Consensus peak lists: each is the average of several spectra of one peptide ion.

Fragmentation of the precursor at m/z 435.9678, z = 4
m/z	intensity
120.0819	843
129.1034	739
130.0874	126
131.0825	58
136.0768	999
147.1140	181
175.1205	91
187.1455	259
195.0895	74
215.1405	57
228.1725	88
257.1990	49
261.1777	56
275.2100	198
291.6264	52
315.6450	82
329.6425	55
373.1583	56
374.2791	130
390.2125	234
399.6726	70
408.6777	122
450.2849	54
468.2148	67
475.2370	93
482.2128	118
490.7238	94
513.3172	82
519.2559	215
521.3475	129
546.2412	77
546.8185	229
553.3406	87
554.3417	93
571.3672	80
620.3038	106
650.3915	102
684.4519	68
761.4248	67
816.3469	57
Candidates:
* YGHYHSAFQEFVKK (prob. 0.99)
Mods: none; Calculated monoisotopic mass: 1739.8420 Da; Explained intensity: 67%; Cleavages seen: 9 of 13; Organism: Escherichia coli; Residues whose order the peaks leave open: Y1-H5
Ion assignments:
- 147.1140: y1
- 275.2100: y2
- 374.2791: y3
- 521.3475: y4
- 261.1777: y4(2+)
- 650.3915: y5
- 329.6425: b5(2+)
- 373.1583: b6(2+)
- 816.3469: b7
- 408.6777: b7(2+)
- 482.2128: b8(2+)
- 546.2412: b9(2+)
- 129.1034: y1-H2O
- 130.0874: y1-NH3
- 257.1990: y2-H2O
- 761.4248: y6-NH3
- 399.6726: b7-H2O(2+)
- 195.0895: internal-GH
- 228.1725: internal-VK
- 120.0819: imm. F
- 136.0768: imm. Y

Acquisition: Material from Escherichia coli was analysed. Fragmentation by HCD.